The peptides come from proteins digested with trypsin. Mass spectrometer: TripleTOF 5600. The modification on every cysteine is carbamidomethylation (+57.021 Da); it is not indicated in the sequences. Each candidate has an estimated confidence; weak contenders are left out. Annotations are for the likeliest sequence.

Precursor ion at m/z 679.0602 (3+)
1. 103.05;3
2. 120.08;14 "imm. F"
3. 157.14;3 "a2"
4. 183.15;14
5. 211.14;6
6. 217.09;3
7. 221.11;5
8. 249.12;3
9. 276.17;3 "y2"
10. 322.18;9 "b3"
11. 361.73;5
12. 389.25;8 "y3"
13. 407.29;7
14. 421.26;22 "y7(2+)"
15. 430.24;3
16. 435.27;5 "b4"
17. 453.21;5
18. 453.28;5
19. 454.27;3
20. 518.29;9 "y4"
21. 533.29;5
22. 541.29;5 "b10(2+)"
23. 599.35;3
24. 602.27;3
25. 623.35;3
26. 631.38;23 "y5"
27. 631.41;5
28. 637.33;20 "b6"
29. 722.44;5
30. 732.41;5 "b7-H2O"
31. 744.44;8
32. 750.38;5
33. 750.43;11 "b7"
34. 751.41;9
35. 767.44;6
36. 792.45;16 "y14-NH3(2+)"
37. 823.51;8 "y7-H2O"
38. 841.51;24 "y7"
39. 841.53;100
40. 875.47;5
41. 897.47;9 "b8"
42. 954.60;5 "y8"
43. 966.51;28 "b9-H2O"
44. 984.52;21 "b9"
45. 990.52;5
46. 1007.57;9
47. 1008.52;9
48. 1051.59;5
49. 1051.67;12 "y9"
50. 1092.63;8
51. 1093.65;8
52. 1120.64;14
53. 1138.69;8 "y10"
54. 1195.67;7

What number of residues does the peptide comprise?
18 amino acid residues.

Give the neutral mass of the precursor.
That works out to 2034.159 Da: (m/z − 1.00728) × 3.

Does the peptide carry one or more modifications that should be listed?
Negative.

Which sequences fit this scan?
* ALHLSDLFSPLPILELTR - 0.99

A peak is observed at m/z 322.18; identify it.
It is b3 at m/z 322.18: the first 3 residues (ALH), charge 1+.

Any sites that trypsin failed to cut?
No missed cleavages.